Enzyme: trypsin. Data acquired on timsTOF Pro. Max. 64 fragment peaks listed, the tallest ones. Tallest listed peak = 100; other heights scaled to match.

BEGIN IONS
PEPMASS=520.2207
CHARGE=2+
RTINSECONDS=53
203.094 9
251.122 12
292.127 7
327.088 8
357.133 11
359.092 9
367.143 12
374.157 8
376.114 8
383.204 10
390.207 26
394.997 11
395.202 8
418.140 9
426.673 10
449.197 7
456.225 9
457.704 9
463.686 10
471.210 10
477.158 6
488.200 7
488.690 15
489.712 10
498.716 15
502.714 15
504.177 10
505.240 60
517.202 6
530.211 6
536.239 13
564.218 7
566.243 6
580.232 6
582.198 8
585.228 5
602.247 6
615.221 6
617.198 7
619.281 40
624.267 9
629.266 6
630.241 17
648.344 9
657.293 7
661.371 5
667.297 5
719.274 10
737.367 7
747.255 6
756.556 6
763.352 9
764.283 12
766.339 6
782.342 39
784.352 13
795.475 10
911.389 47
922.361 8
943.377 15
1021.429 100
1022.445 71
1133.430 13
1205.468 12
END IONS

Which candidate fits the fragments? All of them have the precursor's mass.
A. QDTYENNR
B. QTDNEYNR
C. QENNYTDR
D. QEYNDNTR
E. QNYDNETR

QEYNDNTR (D). Matched fragment ions of the b and y series: 1 for A, 1 for B, 2 for C, 6 for D and 2 for E.

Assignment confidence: 0.90
Peak identities: y3 at 390.207 | y4 at 505.240 | y5 at 619.281 | y6 at 782.342 | y7 at 911.389 | b6 at 764.283 | y5-NH3 at 602.247 | b4-H2O at 517.202 | b6-NH3 at 747.255